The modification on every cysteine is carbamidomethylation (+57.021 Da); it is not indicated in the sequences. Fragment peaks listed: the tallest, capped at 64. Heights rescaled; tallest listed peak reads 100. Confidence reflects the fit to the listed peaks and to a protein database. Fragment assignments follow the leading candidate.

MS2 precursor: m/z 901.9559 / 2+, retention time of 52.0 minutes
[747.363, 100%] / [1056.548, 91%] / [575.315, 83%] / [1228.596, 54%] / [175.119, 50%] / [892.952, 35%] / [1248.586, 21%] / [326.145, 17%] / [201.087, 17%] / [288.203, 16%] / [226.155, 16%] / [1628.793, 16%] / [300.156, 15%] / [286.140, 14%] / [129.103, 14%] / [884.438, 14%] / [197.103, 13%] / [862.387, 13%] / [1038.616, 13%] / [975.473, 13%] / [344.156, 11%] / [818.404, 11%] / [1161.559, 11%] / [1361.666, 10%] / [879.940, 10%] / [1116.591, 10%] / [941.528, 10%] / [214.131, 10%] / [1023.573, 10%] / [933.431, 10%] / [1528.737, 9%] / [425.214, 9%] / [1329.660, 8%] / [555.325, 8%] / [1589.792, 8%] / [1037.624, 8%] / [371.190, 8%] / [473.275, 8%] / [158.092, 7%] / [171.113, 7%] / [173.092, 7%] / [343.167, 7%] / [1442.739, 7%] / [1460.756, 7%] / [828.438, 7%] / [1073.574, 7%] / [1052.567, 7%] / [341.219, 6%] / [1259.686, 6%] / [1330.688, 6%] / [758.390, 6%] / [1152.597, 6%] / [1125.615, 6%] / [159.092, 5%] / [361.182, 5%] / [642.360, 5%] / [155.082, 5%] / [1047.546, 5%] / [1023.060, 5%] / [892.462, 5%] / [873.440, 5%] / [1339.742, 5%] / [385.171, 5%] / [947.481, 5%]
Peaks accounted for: {"175.12": "y1 +R", "361.18": "y3 +GE", "575.32": "y5 +TI", "747.36": "y7 +GD", "862.39": "y8 +D", "975.47": "y9 +L", "1161.56": "y10 +W", "1248.59": "y11 +S", "1361.67": "y12 +L", "1460.76": "y13 +V", "1589.79": "y14 +E", "873.44": "y15 2+ +R", "214.13": "b2 +GR", "343.17": "b3 +E", "555.33": "b5 +VL", "642.36": "b6 +S", "828.44": "b7 +W", "941.53": "b8 +L", "1056.55": "b9 +D", "1228.60": "b11 +GD", "1329.66": "b12 +T", "1442.74": "b13 +I", "1628.79": "b15 +GE", "158.09": "y1-NH3", "344.16": "y3-NH3", "197.10": "b2-NH3", "326.15": "b3-NH3", "425.21": "b4-NH3", "892.95": "precursor-H2O 2+", "171.11": "int(IG)", "286.14": "int(LDG)", "300.16": "int(IGE)", "159.09": "imm. W"}
Assignment: GREVLSWLDGDTIGER
Estimated confidence: 99%
Other candidates: none
Modified residues: none
Calculated monoisotopic mass: 1801.8959 Da
Explained intensity: 72%
Measured neutral mass: 1801.897 Da

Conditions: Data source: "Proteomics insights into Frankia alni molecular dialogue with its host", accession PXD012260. Sampled organism(s): Frankia alni ACN14a. The sample: strain: ACN14a. Protein digestion was performed with trypsin. Instrument = Q Exactive.